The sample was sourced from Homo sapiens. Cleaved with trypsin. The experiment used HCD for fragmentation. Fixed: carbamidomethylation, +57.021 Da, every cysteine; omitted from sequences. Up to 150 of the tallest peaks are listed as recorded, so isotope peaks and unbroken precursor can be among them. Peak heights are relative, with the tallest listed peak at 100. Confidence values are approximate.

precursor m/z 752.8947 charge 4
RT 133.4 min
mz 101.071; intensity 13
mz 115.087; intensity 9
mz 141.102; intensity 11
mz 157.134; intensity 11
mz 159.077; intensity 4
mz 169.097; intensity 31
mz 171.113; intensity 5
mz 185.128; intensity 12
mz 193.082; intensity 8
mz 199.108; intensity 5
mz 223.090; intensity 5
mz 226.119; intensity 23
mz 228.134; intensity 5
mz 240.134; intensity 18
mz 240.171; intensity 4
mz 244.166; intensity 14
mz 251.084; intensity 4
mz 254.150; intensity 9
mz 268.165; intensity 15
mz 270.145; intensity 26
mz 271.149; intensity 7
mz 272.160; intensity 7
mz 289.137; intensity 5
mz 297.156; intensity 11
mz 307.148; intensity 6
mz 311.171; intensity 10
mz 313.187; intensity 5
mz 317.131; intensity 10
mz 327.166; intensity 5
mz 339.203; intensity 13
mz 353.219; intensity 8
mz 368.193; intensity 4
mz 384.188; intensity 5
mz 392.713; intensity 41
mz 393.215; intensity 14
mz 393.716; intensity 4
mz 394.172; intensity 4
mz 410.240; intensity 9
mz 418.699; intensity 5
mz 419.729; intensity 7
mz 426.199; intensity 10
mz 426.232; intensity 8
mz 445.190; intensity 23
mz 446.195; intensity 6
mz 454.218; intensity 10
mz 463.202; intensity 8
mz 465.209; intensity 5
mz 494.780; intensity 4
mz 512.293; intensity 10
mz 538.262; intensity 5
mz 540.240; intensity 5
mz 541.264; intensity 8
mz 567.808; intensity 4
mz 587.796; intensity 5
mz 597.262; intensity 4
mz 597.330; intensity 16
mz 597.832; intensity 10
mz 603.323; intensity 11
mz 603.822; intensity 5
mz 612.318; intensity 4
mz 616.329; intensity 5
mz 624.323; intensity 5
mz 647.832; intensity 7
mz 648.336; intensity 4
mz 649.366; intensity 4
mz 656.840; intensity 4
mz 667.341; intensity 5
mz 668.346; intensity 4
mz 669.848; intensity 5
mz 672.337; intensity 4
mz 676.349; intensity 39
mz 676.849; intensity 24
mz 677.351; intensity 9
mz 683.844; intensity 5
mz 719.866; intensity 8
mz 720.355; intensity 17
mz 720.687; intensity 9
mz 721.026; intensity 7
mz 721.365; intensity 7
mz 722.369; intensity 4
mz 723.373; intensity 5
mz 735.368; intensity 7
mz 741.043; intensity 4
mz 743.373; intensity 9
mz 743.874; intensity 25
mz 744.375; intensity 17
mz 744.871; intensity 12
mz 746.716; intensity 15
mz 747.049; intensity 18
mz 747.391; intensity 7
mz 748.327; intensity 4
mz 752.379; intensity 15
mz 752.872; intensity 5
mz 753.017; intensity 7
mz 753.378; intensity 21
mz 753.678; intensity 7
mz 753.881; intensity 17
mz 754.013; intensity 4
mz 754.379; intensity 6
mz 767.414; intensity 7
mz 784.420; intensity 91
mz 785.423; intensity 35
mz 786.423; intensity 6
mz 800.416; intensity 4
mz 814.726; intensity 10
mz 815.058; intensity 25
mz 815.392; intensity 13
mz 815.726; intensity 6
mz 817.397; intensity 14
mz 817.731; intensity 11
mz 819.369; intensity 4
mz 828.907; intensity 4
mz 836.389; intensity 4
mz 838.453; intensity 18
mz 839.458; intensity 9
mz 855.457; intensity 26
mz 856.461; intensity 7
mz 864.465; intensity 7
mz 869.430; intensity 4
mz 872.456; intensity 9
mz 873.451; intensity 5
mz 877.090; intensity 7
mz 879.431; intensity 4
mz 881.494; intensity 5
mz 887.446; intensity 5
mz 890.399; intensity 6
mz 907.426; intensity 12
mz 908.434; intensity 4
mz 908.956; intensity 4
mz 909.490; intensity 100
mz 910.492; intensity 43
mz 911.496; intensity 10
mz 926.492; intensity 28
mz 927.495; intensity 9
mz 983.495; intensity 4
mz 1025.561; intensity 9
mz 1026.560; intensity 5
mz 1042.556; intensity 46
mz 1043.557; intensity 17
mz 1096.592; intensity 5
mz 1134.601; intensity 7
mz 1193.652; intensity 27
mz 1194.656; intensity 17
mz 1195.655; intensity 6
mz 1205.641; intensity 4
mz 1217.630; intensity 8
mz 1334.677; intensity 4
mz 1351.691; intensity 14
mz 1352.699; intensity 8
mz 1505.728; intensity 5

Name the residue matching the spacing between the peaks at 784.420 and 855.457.
Spacing 71.037 -> alanine (A), residue mass 71.037.

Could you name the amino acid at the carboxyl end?
Lysine, symbol K.

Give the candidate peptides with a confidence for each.
1. (+43.01)-ALQRPSAAAPQAENGPAAAPAVAAPAATEAPK - confident, 99%

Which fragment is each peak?
909.490 → b9
784.420 → y8
910.492 → b9 isotope
392.713 → y8++
785.423 → y8 isotope
926.492 → y10
1193.652 → y13
855.457 → y9
226.119 → int(GPA)
240.134 → int(AAP)
838.453 → b8
1194.656 → y13 isotope
597.330 → y13++
268.165 → int(PAV)
244.166 → y2
393.215 → y8++ isotope
101.071 → imm Q
339.203 → int(APAV)
603.323 → b12++
297.156 → int(APQ)
911.496 → b9 2nd isotope
426.199 → int(PQAE)
512.293 → b4
597.832 → y13++ isotope
311.171 → int(AAAP)
839.458 → b8 isotope
410.240 → int(PAVAA)
1025.561 → y11
927.495 → y10 isotope
426.232 → y4-H2O
541.264 → int(PAATEA)
856.461 → y9 isotope
1134.601 → b11
419.729 → b8++
767.414 → b7
786.423 → y8 2nd isotope
1195.655 → y13 2nd isotope
327.166 → int(PSAA)
540.240 → int(PQAEN)
313.187 → int(AVAA)
603.822 → b12++ isotope
616.329 → y6
1026.560 → y11 isotope
228.134 → b2
1096.592 → y12
881.494 → a9
368.193 → int(AAPQ)
393.716 → y8++ 2nd isotope
567.808 → b11++
1205.641 → b12
597.262 → int(PQAENG)
828.907 → b17-NH3++
1334.677 → b13
983.495 → b21-H2O++

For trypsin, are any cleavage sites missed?
No missed cleavages.

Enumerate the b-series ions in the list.
b2, b4, b7, b8, b9, b11, b12 and b13.

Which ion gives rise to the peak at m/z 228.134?
What appears at m/z 228.134 is b2, namely the first 2 residues (AL), charge 1+.